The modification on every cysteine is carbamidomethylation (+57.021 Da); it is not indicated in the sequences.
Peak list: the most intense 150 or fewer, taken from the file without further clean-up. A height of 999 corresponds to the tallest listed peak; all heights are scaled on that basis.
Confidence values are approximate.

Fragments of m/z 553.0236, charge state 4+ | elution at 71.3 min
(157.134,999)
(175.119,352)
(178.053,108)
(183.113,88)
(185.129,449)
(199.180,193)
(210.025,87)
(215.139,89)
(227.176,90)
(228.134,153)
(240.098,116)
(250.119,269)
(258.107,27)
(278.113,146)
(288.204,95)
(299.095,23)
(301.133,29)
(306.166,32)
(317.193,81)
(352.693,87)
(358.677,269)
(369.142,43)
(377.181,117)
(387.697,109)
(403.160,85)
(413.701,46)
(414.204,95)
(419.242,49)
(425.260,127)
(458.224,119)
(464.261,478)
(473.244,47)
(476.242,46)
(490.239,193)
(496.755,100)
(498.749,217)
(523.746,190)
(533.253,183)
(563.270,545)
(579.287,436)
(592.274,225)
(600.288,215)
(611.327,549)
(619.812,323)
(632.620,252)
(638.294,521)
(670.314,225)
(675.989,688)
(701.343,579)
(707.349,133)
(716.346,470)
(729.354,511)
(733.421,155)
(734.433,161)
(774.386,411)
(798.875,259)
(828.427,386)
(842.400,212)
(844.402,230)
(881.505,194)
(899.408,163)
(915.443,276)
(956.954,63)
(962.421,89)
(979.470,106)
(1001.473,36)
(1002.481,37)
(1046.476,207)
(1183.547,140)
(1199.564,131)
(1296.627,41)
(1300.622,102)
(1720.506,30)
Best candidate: ALLNNSHYLHMAQHDFAAR
Assignment confidence: firm, 99%
Also possible: none
Mods: none
Mass error: +0.3 ppm
Cleavages seen: 14 of 18
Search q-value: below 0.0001
From protein: Dihydrolipoyl dehydrogenase, mitochondrial (dld-1, O17953)
Position in protein: 78-96
Taxon: Caenorhabditis elegans
Precursor neutral mass: 2208.065 Da
Fragment assignments: 157.134 -> a2; 464.261 -> y4; 716.346 -> y6; 185.129 -> b2; 579.287 -> y5; 175.119 -> y1; 915.443 -> y8; 358.677 -> y6 2+; 798.875 -> y13 2+; 844.402 -> y7; 592.274 -> y10 2+; 842.400 -> y14 2+; 1046.476 -> y9; 523.746 -> y9 2+; 899.408 -> y15 2+; 1183.547 -> y10; 458.224 -> y8 2+; 317.193 -> y3; 413.701 -> y7-H2O 2+; 1296.627 -> y11

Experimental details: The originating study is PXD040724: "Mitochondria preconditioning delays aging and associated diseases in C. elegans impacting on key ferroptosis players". This sample is of Caenorhabditis elegans origin. Recorded for this sample: material: whole worms; extract: tryptic digest of worm lysate. Cleavage enzyme: trypsin. Tandem mass spectra were obtained on Q Exactive.